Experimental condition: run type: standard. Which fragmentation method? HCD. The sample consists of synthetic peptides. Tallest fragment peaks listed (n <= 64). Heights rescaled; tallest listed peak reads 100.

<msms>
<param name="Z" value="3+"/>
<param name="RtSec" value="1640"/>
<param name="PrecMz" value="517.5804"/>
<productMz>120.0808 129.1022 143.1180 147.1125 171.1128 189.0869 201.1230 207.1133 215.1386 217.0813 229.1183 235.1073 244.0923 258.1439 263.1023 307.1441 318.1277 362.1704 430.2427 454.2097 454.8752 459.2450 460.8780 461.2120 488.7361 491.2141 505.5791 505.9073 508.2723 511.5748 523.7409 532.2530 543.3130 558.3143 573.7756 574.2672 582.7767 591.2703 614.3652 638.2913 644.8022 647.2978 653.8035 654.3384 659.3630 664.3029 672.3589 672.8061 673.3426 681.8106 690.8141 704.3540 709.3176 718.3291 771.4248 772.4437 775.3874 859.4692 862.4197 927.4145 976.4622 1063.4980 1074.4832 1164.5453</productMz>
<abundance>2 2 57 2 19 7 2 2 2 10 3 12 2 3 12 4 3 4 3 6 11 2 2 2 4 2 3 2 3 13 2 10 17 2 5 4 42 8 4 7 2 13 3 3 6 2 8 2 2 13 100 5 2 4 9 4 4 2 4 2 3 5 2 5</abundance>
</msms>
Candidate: GISETSNSALHFC(+57.02)K, probability 99%
Mods: carbamidomethylation on C13 | Molecular formula: C65H103N19O23S | Monoisotopic mass: 1549.7195 Da | Error: -0.1 ppm | Matched intensity: 73% | Bond coverage: 12 of 13 | Observed mass: 1549.719 Da
Peaks accounted for:
y1: 147.1125
y2: 307.1441
y3: 454.2097
y4: 591.2703
y5: 704.3540
y6: 775.3874
y7: 862.4197
y8: 976.4622
y8^2: 488.7361
y9: 1063.4980
y9^2: 532.2530
y10: 1164.5453
y10^2: 582.7767
y11^2: 647.2978
y12^2: 690.8141
y12^3: 460.8780
b2: 171.1128
b3: 258.1439
y1-H2O: 129.1022
y9-NH3^2: 523.7409
y10-H2O^2: 573.7756
y10-NH3^2: 574.2672
y11-H2O^2: 638.2913
y12-H2O^2: 681.8106
a2: 143.1180
precursor-H2O^3: 511.5748
internal TS: 189.0869
internal IS: 201.1230
internal SE: 217.0813
internal SET: 318.1277
imm F: 120.0808
y12^3 iso1: 461.2120